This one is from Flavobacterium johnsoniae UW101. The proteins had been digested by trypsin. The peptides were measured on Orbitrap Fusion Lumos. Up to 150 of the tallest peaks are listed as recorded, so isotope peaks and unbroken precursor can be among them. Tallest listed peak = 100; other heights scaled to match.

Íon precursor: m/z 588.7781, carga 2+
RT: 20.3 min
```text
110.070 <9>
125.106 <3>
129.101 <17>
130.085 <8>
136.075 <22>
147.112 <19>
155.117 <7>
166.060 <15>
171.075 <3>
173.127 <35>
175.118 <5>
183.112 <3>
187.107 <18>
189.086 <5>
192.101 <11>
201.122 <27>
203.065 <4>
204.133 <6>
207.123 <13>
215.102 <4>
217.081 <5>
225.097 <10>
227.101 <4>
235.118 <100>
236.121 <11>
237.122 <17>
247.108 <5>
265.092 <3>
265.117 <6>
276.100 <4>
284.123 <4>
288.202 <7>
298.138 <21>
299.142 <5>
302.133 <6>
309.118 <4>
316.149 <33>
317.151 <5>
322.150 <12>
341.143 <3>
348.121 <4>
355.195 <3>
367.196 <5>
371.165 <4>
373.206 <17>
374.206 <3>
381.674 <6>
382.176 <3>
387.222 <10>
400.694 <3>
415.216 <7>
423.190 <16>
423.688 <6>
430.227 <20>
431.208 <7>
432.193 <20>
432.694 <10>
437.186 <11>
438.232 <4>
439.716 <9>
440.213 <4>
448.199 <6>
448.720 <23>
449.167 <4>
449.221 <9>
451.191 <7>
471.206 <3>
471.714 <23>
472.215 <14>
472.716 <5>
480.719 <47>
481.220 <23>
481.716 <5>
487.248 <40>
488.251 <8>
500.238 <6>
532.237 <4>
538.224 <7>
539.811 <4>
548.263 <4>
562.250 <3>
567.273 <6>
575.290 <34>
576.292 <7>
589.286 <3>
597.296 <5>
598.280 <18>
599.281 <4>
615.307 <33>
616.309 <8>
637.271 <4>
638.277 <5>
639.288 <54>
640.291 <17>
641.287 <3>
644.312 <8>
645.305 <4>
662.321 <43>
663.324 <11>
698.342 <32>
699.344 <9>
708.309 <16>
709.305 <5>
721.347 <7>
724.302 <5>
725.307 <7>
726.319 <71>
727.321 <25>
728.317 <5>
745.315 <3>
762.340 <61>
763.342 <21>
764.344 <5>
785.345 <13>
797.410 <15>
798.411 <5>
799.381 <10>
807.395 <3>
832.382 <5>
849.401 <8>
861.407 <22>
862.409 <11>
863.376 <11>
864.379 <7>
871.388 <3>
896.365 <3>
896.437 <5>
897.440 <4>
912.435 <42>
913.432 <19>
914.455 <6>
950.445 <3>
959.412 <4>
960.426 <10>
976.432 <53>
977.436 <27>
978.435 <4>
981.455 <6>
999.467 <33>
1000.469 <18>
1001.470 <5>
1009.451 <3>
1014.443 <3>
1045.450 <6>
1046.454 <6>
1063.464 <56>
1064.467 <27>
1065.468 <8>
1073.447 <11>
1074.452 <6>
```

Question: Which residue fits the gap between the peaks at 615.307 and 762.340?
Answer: A difference of 147.033 is observed; it matches methionine (M) with oxidation, residue mass 147.035.

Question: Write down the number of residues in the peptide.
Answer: 11 residues.

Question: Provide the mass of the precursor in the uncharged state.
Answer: In daltons, 1175.542, from (m/z − 1.00728) × 2.

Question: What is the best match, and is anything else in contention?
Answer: LSDVM[Oxidation]QGGPEK [0.99]

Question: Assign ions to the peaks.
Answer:
y1 147.11
y3 373.21
y4 430.23
y5 487.25
y6 615.31
y7 762.34
y7++ 381.67
y8 861.41
y8++ 431.21
y9 976.43
y10 1063.46
y10++ 532.24
b2 201.12
b3 316.15
b4 415.22
b5 562.25
y1-H2O 129.10
y1-NH3 130.09
y3-H2O 355.20
y6-H2O 597.30
y6-NH3 598.28
y7-CH4SO 698.34
y7-NH3 745.32
y8-CH4SO 797.41
y9-CH4SO 912.44
y9-NH3 959.41
y10-CH4SO 999.47
y10-H2O 1045.45
y10-CH4SO++ 500.24
b2-H2O 183.11
b3-H2O 298.14
a2 173.13
a4 387.22
internal GPE 284.12
internal SDV 302.13
internal GGPE 341.14
internal SDVM[Oxidation] 449.17
b3-H2O isotope 299.14
b3 isotope 317.15
y3 isotope 374.21
y7++ isotope 382.18
y5 isotope 488.25
y6-NH3 isotope 599.28
y6 isotope 616.31
y7-CH4SO isotope 699.34
y7 isotope 763.34
y7 2nd isotope 764.34
y8-CH4SO isotope 798.41
y8 isotope 862.41
y9-CH4SO isotope 913.43
y9 isotope 977.44
y9 2nd isotope 978.44
y10-CH4SO isotope 1000.47
y10-CH4SO 2nd isotope 1001.47
y10-H2O isotope 1046.45
y10 isotope 1064.47
y10 2nd isotope 1065.47

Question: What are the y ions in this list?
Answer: y1, y3, y4, y5, y6, y7, y8, y9 and y10.